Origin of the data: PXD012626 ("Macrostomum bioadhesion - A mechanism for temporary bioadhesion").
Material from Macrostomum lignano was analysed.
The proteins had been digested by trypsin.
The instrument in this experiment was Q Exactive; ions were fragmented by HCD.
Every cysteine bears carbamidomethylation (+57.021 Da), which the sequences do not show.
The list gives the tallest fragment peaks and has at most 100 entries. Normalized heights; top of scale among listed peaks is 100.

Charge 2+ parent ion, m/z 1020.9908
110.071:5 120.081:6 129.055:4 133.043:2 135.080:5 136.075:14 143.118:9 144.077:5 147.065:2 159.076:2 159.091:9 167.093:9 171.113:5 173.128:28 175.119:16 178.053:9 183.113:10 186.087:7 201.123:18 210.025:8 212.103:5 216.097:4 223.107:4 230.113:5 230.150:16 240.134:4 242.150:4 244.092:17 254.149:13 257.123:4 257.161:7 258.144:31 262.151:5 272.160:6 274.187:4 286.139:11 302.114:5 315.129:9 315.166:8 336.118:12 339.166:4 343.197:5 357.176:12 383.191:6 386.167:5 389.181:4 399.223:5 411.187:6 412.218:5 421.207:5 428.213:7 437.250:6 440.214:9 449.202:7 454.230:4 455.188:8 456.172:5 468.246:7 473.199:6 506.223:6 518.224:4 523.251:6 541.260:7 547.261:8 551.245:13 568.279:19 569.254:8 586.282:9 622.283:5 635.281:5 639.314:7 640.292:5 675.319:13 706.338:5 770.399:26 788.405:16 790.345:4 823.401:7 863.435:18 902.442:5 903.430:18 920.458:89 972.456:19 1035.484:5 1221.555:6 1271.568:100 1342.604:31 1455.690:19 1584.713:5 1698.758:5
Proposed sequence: LSAANELAPSDSDWFYVR
Certainty: confident, 99%
Lower-ranked matches: none found
Modified residues: none; Theoretical neutral mass: 2039.9589 Da; Precursor error: +4.0 ppm; Bonds covered: 11 of 17; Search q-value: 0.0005; Measured neutral mass: 2039.967 Da
Identified fragments: 120.081 = Imm-F, 136.075 = Imm-Y, 159.076 = int SA, 159.091 = Imm-W, 173.128 = a2, 175.119 = y1, 183.113 = b2-H2O, 186.087 = int AN, 201.123 = b2, 212.103 = int SAA-H2O, 216.097 = int NE-CO, 230.113 = int SAA, 244.092 = int NE, 254.149 = b3-H2O, 257.123 = int AAN, 257.161 = y2-NH3, 272.160 = b3, 274.187 = y2, 302.114 = int DW, 315.129 = int ANE, 339.166 = int NEL-H2O, 343.197 = b4, 357.176 = int NEL, 386.167 = int AANE, 428.213 = int ANEL, 437.250 = y3, 440.214 = b5-NH3, 569.254 = b6-NH3, 586.282 = b6, 770.399 = b8, 972.456 = y7, 1271.568 = b13, 1342.604 = y11, 1455.690 = y12, 1698.758 = y14